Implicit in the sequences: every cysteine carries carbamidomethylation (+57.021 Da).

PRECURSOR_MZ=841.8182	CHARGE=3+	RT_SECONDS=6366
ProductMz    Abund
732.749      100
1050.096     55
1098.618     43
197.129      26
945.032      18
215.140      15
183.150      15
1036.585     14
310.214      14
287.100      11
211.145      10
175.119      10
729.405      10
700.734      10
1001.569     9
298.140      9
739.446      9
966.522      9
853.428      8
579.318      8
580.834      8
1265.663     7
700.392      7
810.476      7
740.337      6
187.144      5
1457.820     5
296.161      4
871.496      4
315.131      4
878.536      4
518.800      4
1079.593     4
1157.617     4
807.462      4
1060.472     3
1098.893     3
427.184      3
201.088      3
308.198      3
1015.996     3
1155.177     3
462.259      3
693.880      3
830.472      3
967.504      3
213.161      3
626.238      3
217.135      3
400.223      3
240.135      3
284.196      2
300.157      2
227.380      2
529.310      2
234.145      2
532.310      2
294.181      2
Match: ITLPPIFQRPPVQPEAPIASPVR [0.99]
Molecular formula: C118H191N31O30
Monoisotopic mass: 2522.4373 Da
Precursor error: -1.8 ppm
Explained intensity: 75%
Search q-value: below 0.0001
Precursor neutral mass: 2522.433 Da
Annotation:
y1: 175.119
internal LP-CO: 183.150
a2: 187.144
b2-H2O: 197.129
internal EA: 201.088
internal LP: 211.145
b2: 215.140
internal PPV: 294.181
internal PEA: 298.140
internal LPP: 308.198
b3-H2O: 310.214
y10 2+: 518.800
y5: 529.310
internal PEAPIA: 579.318
y14 2+: 729.405
y20 3+: 732.749
y7: 739.446
y15 2+: 807.462
y8: 810.476
y16 2+: 871.496
y17 2+: 945.032
y18 2+: 1001.569
y10: 1036.585
y19 2+: 1050.096
y20 2+: 1098.618
y21 2+: 1155.177
y14: 1457.820
Likely also present: DNGMDALIIYDDLSK, charge 2, m/z 841.90; its peaks: y2 234.145, b3 287.100, y4 462.259, y7 853.428, y8 966.522, y11 1265.663

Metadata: The sample was taken from Paracoccus denitrificans PD1222. Conditions of this sample: strain: PD1222; material: cells; time: mid-exponential phase; extract: SDS lysate, tryptic peptides (SP3). The protein sample was treated with trypsin for digestion. Analysis was carried out on Q Exactive.